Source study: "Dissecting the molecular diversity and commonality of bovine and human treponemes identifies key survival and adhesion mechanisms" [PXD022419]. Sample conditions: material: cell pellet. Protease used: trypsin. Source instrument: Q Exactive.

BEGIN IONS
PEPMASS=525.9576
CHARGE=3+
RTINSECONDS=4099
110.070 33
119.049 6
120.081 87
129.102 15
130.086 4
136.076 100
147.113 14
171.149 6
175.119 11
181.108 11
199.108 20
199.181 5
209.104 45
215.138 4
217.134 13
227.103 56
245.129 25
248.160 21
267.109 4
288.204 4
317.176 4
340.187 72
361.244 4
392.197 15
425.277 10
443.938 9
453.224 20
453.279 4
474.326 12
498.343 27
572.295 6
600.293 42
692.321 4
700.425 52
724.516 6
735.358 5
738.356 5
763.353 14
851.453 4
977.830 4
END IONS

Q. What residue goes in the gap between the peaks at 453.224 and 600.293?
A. Difference 147.069, in line with phenylalanine (F) (residue mass 147.068).

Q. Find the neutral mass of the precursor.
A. The expression (m/z − 1.00728) × 3 evaluates to 1574.851 Da.

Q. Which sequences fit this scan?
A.
1. HAPFFYLPELITK [confident, 99%]

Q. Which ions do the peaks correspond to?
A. 110.070 H immonium; 120.081 F immonium; 129.102 y1-18; 130.086 y1-17; 136.076 Y immonium; 147.113 y1; 181.108 a2; 199.108 internal-PE-28; 209.104 b2; 215.138 internal-IT; 217.134 internal-PF-28; 227.103 internal-PE; 245.129 internal-PF; 248.160 y2; 340.187 internal-LPE; 361.244 y3; 392.197 internal-PFF; 453.224 b4; 474.326 y4; 572.295 a5; 600.293 b5; 700.425 y6; 735.358 a6; 763.353 b6